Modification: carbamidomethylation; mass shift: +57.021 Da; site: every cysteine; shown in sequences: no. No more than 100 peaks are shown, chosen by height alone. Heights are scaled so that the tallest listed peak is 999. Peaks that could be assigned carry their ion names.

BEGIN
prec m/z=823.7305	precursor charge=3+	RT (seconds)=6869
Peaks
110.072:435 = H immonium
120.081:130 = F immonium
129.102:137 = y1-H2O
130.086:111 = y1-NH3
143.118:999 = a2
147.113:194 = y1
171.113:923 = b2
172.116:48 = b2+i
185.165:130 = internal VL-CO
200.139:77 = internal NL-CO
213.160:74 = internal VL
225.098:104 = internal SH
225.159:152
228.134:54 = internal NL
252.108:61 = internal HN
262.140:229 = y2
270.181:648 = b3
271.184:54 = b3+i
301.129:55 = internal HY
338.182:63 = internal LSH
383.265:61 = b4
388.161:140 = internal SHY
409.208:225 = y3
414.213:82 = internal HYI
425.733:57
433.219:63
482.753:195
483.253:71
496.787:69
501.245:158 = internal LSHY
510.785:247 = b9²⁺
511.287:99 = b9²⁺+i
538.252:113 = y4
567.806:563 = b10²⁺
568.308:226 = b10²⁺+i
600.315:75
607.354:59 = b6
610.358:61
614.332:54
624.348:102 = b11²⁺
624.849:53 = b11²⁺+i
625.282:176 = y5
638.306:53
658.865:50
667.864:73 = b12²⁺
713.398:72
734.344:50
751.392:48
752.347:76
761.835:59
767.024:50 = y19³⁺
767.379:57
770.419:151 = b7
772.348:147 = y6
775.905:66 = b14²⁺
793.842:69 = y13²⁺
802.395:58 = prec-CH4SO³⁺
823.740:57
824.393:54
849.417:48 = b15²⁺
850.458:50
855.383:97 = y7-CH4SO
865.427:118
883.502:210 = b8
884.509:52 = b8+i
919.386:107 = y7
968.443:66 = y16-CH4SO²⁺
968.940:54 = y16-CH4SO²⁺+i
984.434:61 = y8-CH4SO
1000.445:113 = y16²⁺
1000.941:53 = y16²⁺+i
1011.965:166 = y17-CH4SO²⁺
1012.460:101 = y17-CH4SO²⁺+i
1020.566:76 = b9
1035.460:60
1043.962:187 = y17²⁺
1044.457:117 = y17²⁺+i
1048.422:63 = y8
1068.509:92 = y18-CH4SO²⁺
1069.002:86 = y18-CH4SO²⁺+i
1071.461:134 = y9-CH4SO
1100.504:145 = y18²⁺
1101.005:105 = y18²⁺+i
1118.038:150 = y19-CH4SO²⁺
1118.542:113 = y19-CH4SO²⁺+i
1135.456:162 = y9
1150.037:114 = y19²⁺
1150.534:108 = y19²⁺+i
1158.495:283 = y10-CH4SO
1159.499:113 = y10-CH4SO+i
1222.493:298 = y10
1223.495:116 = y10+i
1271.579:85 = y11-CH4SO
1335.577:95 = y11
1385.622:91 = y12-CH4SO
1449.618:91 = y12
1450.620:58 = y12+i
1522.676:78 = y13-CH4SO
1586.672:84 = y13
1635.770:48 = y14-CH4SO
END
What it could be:
- AVVLSHYIHNLSSEM[Oxidation]FSEFDK [near certain]
Elemental formula: C111H165N27O35S
Monoisotopic mass: 2468.1682 Da
Error: +0.6 ppm
Share of listed intensity explained: 88%
Measured neutral mass: 2468.170 Da
Order not shown by the fragments: A1-V2

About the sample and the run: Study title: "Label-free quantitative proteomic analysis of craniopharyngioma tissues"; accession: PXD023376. Derived from Homo sapiens. Sample conditions: material: tumor tissue; clinical group: adamantinomatous craniopharyngioma. The digesting enzyme was trypsin. Instrument and fragmentation method: Q Exactive Plus, HCD.